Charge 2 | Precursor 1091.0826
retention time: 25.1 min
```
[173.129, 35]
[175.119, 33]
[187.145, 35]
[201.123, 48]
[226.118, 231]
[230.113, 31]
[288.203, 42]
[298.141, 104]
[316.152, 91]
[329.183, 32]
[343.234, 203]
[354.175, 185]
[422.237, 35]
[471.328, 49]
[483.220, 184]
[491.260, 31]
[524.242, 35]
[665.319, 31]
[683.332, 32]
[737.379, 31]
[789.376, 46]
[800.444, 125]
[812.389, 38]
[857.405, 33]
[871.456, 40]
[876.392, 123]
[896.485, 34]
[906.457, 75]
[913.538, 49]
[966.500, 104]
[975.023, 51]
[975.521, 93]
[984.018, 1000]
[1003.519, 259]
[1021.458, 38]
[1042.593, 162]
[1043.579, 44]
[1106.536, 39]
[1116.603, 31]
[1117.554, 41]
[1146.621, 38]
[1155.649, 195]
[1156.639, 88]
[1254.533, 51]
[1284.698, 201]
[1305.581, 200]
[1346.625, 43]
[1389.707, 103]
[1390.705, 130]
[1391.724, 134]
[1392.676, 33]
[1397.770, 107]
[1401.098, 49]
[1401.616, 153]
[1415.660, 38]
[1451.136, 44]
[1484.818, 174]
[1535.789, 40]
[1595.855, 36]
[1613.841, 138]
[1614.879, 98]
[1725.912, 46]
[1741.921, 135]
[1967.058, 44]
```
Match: TLPQQESLEIELAEEKPVK
Certainty: 0.99
Next best: none
Modifications: none
Chemical formula: C96H161N23O34
Calculated monoisotopic mass: 2180.1576 Da
Share of listed intensity explained: 58%
Protein match: F-actin-uncapping protein LRRC16A (CARMIL1, Q5VZK9)
Organism: Homo sapiens
Fragment matches:
  173.129 int SL-CO
  187.145 a2
  201.123 int SL
  226.118 int PQ
  343.234 y3
  354.175 int PQQ
  422.237 b4-H2O
  471.328 y4
  483.220 int PQQE
  683.332 int PQQESL
  800.444 y7
  871.456 y15²⁺
  913.538 y8
  975.023 y17-H2O²⁺
  975.521 y17-NH3²⁺
  984.018 y17²⁺
  1042.593 y9
  1155.649 y10
  1284.698 y11
  1397.770 y12
  1484.818 y13
  1595.855 y14-H2O
  1613.841 y14
  1741.921 y15
  1967.058 y17

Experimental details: The specimen is from Homo sapiens. Fragmentation used: HCD.